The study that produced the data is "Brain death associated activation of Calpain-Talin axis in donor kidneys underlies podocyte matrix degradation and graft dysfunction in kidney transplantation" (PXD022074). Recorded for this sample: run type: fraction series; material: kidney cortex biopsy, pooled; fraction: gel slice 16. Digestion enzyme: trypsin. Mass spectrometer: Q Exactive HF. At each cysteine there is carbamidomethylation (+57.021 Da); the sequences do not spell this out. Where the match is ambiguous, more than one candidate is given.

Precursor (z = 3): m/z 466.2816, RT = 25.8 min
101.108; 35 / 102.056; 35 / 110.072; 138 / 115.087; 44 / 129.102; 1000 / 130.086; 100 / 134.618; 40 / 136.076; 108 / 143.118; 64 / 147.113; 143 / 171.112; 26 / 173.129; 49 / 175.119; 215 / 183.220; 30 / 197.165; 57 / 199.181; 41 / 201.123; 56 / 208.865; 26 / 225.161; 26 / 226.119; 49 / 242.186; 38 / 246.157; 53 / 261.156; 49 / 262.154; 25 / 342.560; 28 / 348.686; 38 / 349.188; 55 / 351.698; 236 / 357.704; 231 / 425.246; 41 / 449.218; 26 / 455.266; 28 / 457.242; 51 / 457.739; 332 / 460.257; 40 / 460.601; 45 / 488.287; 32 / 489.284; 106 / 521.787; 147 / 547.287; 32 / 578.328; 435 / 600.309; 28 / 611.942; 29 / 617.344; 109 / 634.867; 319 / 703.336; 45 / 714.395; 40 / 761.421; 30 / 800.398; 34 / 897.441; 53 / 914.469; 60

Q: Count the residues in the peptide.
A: The peptide has 11 residues.

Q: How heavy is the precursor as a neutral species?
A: Computed: 1395.823 Da. Method: (m/z − 1.00728) × 3.

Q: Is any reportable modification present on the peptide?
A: None to report.

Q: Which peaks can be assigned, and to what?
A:
m/z 175.119: y1
m/z 460.257: y3
m/z 351.698: y5^2
m/z 914.469: y7
m/z 457.739: y7^2
m/z 521.787: y8^2
m/z 578.328: y9^2
m/z 634.867: y10^2
m/z 242.186: b2
m/z 800.398: y6-17
m/z 897.441: y7-17
m/z 225.161: b2-17
m/z 101.108: a1
m/z 460.601: precursor-17^3
m/z 102.056: immonium E

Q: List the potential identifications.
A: KLLKPDIERER
How sure: very high, 99%

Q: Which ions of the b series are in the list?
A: b2.